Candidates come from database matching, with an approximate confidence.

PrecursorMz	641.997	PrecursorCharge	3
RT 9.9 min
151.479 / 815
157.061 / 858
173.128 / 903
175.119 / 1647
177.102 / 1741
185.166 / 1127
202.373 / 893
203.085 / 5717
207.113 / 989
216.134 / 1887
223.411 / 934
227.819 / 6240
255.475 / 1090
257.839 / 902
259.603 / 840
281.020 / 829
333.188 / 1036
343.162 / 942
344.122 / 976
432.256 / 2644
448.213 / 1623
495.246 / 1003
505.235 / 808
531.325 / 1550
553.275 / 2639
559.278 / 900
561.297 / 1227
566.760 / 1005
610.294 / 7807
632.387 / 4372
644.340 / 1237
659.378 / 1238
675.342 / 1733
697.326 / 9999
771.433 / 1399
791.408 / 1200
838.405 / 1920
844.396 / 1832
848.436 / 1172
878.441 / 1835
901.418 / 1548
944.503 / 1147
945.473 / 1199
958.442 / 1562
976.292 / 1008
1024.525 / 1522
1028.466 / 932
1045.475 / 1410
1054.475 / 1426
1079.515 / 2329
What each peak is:
mz,ion
175.119,y1
333.188,y3
448.213,y4
561.297,y5
675.342,y6
771.433,b8
838.405,y7
1054.475,y9
Proposed peptide: ANSVKSALVSEYNIDASR (fairly high, 90%)
Calculated monoisotopic mass: 1922.9698 Da
Cleavages seen: 8 of 17
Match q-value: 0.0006
Observed mass: 1922.969 Da

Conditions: Proteolytic enzyme: trypsin. Instrument of acquisition: Orbitrap Exploris 240.